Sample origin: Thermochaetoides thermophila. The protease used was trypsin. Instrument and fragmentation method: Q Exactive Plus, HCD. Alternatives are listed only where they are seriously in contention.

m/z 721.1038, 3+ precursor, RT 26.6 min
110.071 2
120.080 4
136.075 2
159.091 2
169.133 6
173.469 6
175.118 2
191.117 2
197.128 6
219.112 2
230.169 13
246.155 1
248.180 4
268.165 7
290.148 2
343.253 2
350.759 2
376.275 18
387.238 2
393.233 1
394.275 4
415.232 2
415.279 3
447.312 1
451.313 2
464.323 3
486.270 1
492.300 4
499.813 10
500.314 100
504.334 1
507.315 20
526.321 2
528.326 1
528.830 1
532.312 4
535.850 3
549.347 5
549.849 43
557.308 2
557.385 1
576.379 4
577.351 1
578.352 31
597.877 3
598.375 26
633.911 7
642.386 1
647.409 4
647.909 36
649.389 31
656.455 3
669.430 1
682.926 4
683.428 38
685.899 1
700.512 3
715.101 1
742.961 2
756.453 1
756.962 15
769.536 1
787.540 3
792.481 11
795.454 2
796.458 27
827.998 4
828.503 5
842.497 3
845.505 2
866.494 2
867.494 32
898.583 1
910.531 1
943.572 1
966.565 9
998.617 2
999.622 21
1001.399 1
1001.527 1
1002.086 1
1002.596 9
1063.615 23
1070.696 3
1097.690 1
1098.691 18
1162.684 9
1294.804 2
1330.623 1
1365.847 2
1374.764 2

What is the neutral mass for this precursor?
It is 2160.290 Da, since (m/z − 1.00728) × 3 gives that value.

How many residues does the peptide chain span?
Residue count: 14.

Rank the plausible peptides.
(+229.16)-LK(+229.16)SPDVPVAFAAMK(+229.16)
Match probability: 99%

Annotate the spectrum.
b5++	500.314
b6++	549.849
b9++	683.428
b8++	647.909
y6	867.494
y3	578.352
y4	649.389
y5	796.458
b7++	598.375
y8	1063.615
b5	999.622
y2	507.315
b6	1098.691
y1	376.275
b10++	756.962
intact tag	230.169
b11++	792.481
y7	966.565
y9	1162.684
int(PVA)	268.165
int(VP-CO)	169.133
int(VP)	197.128
b12++ iso1	828.503
imm F	120.080
b3++	394.275
y8++	532.312
b12++	827.998
b3	787.540
b2	700.512
a6	1070.696
b1	343.253
b9	1365.847
int(PVAF)	415.232
int(AF-CO)	191.117
int(AFA)	290.148
b8	1294.804
int(AF)	219.112
b2++	350.759
y11	1374.764
int(PVAFAA)	557.308
b3-H2O	769.536
int(PVAFA)	486.270
p-H2O+++	715.101